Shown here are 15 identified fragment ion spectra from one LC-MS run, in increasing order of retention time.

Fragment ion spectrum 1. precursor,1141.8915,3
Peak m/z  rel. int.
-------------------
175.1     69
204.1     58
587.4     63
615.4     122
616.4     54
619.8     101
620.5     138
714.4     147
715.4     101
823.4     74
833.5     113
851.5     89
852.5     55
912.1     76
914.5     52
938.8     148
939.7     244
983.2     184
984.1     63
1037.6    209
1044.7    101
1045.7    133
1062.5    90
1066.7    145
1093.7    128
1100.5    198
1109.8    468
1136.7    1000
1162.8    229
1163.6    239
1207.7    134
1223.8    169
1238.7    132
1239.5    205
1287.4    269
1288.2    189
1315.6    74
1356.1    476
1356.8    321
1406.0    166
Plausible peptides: {"NLSYHVHKEVPGADRYQEAEPGIPGSTTSQR": "90%"}
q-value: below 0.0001
Labelled peaks:
* 175.1 = y_1
* 587.4 = a_5
* 615.4 = b_5 or y_12(2+)
* 714.4 = b_6
* 823.4 = a_7
* 833.5 = y_8
* 851.5 = b_7
* 938.8 = y_17(2+) or b_26-H2O(3+)
* 983.2 = y_27(3+)
* 1037.6 = y_28(3+)
* 1062.5 = b_18(2+)
* 1100.5 = y_11
* 1162.8 = b_20(2+)
* 1207.7 = b_10
* 1239.5 = b_22(2+)
* 1287.4 = y_24(2+) or b_23-H2O(2+)
* 1356.1 = y_25(2+)

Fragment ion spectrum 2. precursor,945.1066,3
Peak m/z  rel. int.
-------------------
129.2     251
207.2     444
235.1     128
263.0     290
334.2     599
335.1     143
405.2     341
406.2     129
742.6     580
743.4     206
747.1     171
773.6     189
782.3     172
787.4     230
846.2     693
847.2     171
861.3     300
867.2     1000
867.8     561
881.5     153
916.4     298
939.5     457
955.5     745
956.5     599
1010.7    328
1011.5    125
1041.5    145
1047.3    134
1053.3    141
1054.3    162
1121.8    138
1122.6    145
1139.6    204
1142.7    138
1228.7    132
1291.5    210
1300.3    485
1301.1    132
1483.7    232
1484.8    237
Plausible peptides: {"SFPSGDHSHLLNTSTLEGSHGSSYTSK": "90%"}
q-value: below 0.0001
Labelled peaks:
* 129.2 = y_1-H2O
* 207.2 = a_2
* 235.1 = b_2
* 782.3 = b_15-H2O(2+)
* 787.4 = a_8
* 867.2 = y_25(3+)
* 916.4 = y_26(3+)
* 939.5 = prec-H2O(3+)
* 1053.3 = b_20(2+) or y_20(2+)
* 1121.8 = y_21(2+)
* 1139.6 = y_11
* 1300.3 = y_25(2+)

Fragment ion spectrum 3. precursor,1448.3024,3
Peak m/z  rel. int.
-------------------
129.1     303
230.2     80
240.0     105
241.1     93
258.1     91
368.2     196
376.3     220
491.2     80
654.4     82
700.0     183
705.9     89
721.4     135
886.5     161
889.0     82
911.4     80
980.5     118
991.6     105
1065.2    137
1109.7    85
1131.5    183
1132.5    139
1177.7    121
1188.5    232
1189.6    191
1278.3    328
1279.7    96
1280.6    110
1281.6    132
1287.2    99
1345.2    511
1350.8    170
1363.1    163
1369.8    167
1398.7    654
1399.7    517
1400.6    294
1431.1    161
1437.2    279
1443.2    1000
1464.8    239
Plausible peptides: {"QEKPVNGEDKGDSGVDTQNSEGNADEEDPLGPNCYYDKTK": "90%"}
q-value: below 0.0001
Labelled peaks:
* 129.1 = y_1-H2O
* 240.0 = b_2-H2O
* 258.1 = b_2
* 368.2 = b_3-H2O
* 376.3 = y_3
* 491.2 = y_4
* 654.4 = y_5
* 700.0 = y_12(2+)
* 721.4 = b_14(2+)
* 886.5 = y_15(2+)
* 980.5 = b_9-NH3
* 1065.2 = y_19(2+)
* 1131.5 = y_9
* 1132.5 = y_9 isotope
* 1188.5 = y_10
* 1189.6 = y_10 isotope
* 1279.7 = b_12-H2O
* 1280.6 = b_12-NH3
* 1398.7 = y_12
* 1399.7 = y_12 isotope

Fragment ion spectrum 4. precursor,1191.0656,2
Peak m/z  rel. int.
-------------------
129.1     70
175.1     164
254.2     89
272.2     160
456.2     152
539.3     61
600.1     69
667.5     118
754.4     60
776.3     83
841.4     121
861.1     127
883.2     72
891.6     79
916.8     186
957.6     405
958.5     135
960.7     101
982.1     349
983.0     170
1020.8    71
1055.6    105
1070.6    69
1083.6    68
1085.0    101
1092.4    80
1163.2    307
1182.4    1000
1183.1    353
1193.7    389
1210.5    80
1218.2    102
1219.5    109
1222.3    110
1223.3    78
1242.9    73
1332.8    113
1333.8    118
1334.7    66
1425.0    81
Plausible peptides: {"RPSDENSITPSEVQQWTNHR": "90%"}
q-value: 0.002
Labelled peaks:
* 129.1 = a_1
* 175.1 = y_1
* 254.2 = b_2
* 456.2 = b_4
* 841.4 = y_6
* 1055.6 = y_18-H2O(2+)
* 1182.4 = prec-H2O(2+)

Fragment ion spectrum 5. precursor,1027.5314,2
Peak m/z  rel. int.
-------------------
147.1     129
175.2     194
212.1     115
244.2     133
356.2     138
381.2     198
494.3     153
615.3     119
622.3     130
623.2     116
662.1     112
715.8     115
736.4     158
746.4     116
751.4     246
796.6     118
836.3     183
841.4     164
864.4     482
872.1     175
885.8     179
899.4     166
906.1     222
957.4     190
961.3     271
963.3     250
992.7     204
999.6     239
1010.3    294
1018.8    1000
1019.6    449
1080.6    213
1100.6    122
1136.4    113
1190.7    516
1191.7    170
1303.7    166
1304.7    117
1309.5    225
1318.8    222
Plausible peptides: {"NPSVSEHLPDEKVQLFSK": "90%"}
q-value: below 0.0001
Labelled peaks:
* 147.1 = y_1
* 212.1 = b_2
* 381.2 = y_3 or b_4-NH3
* 494.3 = y_4
* 622.3 = y_5
* 751.4 = b_7
* 864.4 = b_8
* 1018.8 = prec-H2O(2+)
* 1190.7 = y_10
* 1191.7 = y_10 isotope
* 1303.7 = y_11
* 1304.7 = y_11 isotope

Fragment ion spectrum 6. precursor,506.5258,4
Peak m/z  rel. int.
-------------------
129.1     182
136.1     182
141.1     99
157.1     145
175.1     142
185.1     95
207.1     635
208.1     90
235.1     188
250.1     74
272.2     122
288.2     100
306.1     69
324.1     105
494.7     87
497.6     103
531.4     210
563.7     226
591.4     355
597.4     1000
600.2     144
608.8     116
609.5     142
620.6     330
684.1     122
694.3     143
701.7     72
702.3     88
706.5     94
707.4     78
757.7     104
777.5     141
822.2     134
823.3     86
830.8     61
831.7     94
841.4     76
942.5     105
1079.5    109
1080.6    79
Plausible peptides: {"ALETELGDIKEAHQITVR": "90%"}
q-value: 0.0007
Labelled peaks:
* 157.1 = a_2 or y_1-H2O
* 175.1 = y_1
* 185.1 = b_2
* 591.4 = b_11-H2O(2+)
* 597.4 = y_10(2+)
* 600.2 = b_11(2+)
* 684.1 = y_12(2+)
* 942.5 = b_9

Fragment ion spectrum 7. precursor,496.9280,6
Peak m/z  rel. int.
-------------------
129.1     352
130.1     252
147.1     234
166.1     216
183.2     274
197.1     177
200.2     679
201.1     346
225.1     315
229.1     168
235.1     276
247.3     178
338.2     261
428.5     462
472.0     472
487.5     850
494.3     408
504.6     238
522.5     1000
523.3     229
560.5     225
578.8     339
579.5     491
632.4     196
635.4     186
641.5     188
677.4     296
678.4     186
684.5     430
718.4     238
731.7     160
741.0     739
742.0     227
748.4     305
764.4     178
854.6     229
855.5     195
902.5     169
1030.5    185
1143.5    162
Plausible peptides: {"NLLSHLQTGRDLEDDIITSHSHPHIK": "90%"}
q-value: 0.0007
Labelled peaks:
* 129.1 = y_1-H2O
* 147.1 = y_1
* 200.2 = a_2
* 428.5 = y_7(2+) or b_4
* 472.0 = y_8(2+)
* 494.3 = y_4
* 522.5 = y_9(2+)
* 578.8 = y_10(2+)
* 635.4 = y_11(2+)
* 718.4 = y_6
* 854.6 = b_15(2+)

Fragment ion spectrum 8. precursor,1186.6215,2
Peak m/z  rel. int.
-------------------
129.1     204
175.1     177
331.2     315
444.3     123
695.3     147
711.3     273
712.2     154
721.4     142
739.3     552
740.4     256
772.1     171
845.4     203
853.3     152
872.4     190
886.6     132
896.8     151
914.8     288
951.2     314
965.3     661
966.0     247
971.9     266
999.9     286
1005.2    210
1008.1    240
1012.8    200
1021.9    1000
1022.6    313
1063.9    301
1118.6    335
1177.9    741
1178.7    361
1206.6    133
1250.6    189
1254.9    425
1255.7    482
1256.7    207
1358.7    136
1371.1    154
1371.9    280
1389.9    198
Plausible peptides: {"VSSSIQHPETALHISGFHLPSK": "90%"}
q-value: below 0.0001
Labelled peaks:
* 129.1 = y_1-H2O
* 331.2 = y_3
* 444.3 = y_4
* 695.3 = y_13-H2O(2+)
* 711.3 = a_7 or y_6-NH3
* 721.4 = b_7-H2O
* 739.3 = b_7
* 740.4 = b_7 isotope
* 872.4 = y_8
* 965.3 = b_9
* 1021.9 = b_19(2+)
* 1177.9 = prec-H2O(2+)
* 1250.6 = b_12
* 1389.9 = y_13-H2O

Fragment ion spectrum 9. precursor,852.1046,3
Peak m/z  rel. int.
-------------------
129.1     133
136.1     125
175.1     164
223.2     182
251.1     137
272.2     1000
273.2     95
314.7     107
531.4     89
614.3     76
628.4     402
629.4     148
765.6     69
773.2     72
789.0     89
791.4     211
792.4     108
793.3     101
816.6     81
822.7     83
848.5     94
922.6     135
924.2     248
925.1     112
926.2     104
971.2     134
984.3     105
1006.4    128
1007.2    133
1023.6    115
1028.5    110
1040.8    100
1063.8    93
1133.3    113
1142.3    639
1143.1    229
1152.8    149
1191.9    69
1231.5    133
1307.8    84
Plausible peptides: {"HIGVDETYLFESEGLVLHKDPR": "90%"}
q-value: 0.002
Labelled peaks:
* 136.1 = Y immonium
* 175.1 = y_1
* 223.2 = a_2
* 251.1 = b_2
* 272.2 = y_2
* 765.6 = y_6
* 1028.5 = b_9
* 1133.3 = b_20-H2O(2+)
* 1142.3 = b_20(2+)
* 1152.8 = y_20(2+)

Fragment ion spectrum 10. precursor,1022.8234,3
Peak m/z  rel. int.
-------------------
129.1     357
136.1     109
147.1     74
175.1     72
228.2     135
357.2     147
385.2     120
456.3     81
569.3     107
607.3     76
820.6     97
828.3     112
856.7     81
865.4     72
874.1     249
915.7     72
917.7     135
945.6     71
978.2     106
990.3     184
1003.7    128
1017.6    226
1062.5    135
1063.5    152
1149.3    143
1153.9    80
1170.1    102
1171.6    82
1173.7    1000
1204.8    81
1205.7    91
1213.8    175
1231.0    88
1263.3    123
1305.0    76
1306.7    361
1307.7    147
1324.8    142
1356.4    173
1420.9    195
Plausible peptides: {"VKEVSVQFLNRDDDDEDGPDADFLTVK": "90%"}
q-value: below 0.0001
Labelled peaks:
* 129.1 = y_1-H2O
* 147.1 = y_1
* 228.2 = b_2
* 357.2 = b_3
* 456.3 = b_4
* 607.3 = y_5
* 945.6 = b_16(2+)
* 1062.5 = y_10
* 1149.3 = y_20(2+)
* 1231.0 = b_22(2+)
* 1306.7 = y_12
* 1307.7 = y_12 isotope

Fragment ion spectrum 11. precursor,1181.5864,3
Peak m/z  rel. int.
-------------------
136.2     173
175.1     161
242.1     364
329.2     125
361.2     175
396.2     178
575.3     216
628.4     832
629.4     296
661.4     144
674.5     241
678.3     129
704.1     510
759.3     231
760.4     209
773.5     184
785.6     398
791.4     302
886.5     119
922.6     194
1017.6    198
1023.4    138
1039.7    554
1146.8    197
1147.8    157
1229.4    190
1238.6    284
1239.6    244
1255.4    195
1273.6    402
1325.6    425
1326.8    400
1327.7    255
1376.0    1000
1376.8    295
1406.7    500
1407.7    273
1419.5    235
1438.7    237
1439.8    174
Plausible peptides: {"LQSTEFSPSGSEAGSPGLQIYPYEMLVVTNKGR": "99%"}
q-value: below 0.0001
Labelled peaks:
* 136.2 = Y immonium
* 175.1 = y_1
* 242.1 = b_2
* 329.2 = b_3
* 575.3 = y_5
* 661.4 = y_17(3+) or b_13(2+)
* 674.5 = y_6
* 678.3 = a_6
* 704.1 = y_12(2+)
* 773.5 = y_7
* 785.6 = y_13(2+)
* 886.5 = y_8
* 1017.6 = y_9
* 1039.7 = y_18(2+)
* 1146.8 = y_10
* 1147.8 = y_10 isotope
* 1255.4 = y_23(2+)
* 1376.0 = y_26(2+)
* 1406.7 = y_12
* 1407.7 = y_12 isotope
* 1419.5 = y_27(2+)

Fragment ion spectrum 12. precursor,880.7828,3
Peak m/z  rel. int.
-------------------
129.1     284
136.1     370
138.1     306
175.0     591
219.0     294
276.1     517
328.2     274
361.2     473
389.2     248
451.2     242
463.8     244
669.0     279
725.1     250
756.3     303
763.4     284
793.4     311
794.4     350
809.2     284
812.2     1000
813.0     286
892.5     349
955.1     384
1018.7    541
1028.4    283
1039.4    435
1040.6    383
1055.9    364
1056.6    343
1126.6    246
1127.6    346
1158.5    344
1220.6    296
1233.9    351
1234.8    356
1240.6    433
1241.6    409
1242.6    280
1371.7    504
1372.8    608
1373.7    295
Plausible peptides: {"SEMLRDIIREYTDVYPEIIER": "90%"}
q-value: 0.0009
Labelled peaks:
* 136.1 = Y immonium
* 175.0 = y_1
* 463.8 = b_11-H2O(3+)
* 756.3 = y_6
* 809.2 = y_19(3+)
* 812.2 = b_13(2+)
* 955.1 = y_15(2+)
* 1018.7 = y_8
* 1055.9 = b_17(2+)
* 1233.9 = b_20(2+)
* 1234.8 = y_10

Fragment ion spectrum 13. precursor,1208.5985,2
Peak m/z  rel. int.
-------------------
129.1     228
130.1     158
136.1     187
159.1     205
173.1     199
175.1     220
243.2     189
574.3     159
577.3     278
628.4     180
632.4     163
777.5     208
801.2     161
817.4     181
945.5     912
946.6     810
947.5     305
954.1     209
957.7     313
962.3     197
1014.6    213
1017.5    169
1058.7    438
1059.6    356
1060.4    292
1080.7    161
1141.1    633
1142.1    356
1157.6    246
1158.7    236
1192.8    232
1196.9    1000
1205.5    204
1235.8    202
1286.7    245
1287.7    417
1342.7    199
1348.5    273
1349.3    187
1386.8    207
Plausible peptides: {"LECLDLENTVEVLPSESLQER": "90%"}
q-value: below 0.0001
Labelled peaks:
* 175.1 = y_1
* 243.2 = b_2
* 574.3 = b_5
* 632.4 = y_5
* 801.2 = y_14(2+)
* 945.5 = y_8
* 1058.7 = y_9
* 1059.6 = y_9 isotope
* 1157.6 = y_10
* 1286.7 = y_11

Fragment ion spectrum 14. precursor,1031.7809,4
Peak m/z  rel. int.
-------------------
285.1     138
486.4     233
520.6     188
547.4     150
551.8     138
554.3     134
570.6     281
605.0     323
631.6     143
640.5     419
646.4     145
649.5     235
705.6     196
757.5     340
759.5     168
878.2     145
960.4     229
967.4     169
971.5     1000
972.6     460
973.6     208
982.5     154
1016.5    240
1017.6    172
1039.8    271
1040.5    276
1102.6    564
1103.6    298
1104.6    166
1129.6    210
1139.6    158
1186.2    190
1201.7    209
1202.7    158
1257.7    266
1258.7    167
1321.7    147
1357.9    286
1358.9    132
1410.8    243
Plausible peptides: {"RQPSISDQQVSALPYSDQIQQPLTNQVMPDIVMLQR": "90%"}
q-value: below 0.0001
Labelled peaks:
* 285.1 = b_2
* 486.4 = y_8(2+)
* 547.4 = y_4
* 551.8 = y_9(2+)
* 570.6 = b_10(2+)
* 605.0 = b_11-H2O(2+)
* 640.5 = b_12-H2O(2+)
* 646.4 = y_5
* 649.5 = b_12(2+)
* 759.5 = y_6
* 878.2 = y_15(2+)
* 971.5 = y_8
* 972.6 = y_8 isotope
* 1040.5 = b_9
* 1102.6 = y_9
* 1103.6 = y_9 isotope
* 1139.6 = b_10
* 1201.7 = y_10
* 1202.7 = y_10 isotope
* 1357.9 = y_23(2+)
* 1410.8 = b_13

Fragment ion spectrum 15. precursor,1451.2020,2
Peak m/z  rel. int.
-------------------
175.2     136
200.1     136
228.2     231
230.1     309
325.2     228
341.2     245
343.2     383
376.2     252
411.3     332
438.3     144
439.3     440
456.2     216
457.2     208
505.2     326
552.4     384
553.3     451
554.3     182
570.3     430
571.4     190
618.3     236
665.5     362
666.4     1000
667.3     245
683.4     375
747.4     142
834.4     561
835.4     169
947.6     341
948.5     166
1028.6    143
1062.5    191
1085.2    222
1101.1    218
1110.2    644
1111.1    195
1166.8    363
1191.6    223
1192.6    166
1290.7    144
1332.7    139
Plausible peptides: {"QTLINIPALNDSDSEVEDISEIESNR": "99%"}
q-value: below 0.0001
Labelled peaks:
* 175.2 = y_1
* 230.1 = b_2
* 325.2 = b_3-H2O
* 343.2 = b_3
* 376.2 = y_3
* 438.3 = b_4-H2O
* 439.3 = b_4-NH3
* 456.2 = b_4
* 505.2 = y_4
* 552.4 = b_5-H2O
* 553.3 = b_5-NH3
* 554.3 = b_5-NH3 isotope
* 570.3 = b_5
* 571.4 = b_5 isotope
* 618.3 = y_5
* 665.5 = b_6-H2O
* 666.4 = b_6-NH3
* 667.3 = b_6-NH3 isotope
* 683.4 = b_6
* 747.4 = y_6
* 834.4 = y_7
* 835.4 = y_7 isotope
* 947.6 = y_8 or b_9-NH3
* 1062.5 = y_9
* 1101.1 = y_20-H2O(2+)
* 1110.2 = y_20(2+)
* 1166.8 = y_21(2+)
* 1191.6 = y_10
* 1192.6 = y_10 isotope
* 1290.7 = y_11

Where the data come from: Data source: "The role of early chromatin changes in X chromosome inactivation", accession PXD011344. The sample comes from Mus musculus. Experimental condition: strain: TX1072 female embryonic stem cell line or derived clone; material: embryonic stem cell nuclear extract; extract: anti-FLAG immunoprecipitation, on-bead digest. Protein digestion was performed with trypsin. The instrument was Orbitrap Fusion, and the fragmentation method was HCD. The fragment scans are low resolution (about ±0.5 m/z).